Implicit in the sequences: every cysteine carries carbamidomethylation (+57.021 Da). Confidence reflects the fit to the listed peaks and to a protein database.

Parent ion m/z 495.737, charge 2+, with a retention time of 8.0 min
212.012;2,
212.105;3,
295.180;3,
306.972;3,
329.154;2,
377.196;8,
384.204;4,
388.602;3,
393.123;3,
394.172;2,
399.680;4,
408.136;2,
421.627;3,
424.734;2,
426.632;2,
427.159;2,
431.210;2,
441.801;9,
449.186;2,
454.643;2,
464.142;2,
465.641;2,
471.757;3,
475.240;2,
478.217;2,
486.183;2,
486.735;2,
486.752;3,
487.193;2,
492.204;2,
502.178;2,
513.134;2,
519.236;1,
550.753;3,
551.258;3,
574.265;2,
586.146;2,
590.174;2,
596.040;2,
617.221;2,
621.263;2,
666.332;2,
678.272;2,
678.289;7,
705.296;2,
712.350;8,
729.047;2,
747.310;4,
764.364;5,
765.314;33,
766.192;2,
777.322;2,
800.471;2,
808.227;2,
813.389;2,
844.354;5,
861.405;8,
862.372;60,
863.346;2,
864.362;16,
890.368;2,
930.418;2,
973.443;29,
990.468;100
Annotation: y3 +MAR (377.20) | y5 +ED (621.26) | y6 +G (678.29) | y7 +S (765.31) | y8 +P (862.37) | y7-H2O (747.31) | y8-H2O (844.35) | b3-H2O (295.18) | b8-H2O++ (399.68) | precursor-H2O++ (486.74) | precursor (990.47) | internal PSGED (486.18) | internal PSGEDM (617.22)
Candidates, best first:
1) KPSGEDMAR (very strong)
Modifications: none
Chemical formula: C39H67N13O15S
Monoisotopic mass: 989.4600 Da
Matched intensity: 57%
Bonds covered: 5 of 8
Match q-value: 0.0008
Protein: TonB1 protein (tonB1, A0A0H3C912)
Protein positions: 155-163

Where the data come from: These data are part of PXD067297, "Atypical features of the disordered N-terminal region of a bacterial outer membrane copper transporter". Organism: Caulobacter vibrioides NA1000. Recorded for this sample: strain: NA1000; medium: PYE. The protease here was trypsin. Acquisition instrument: timsTOF Pro.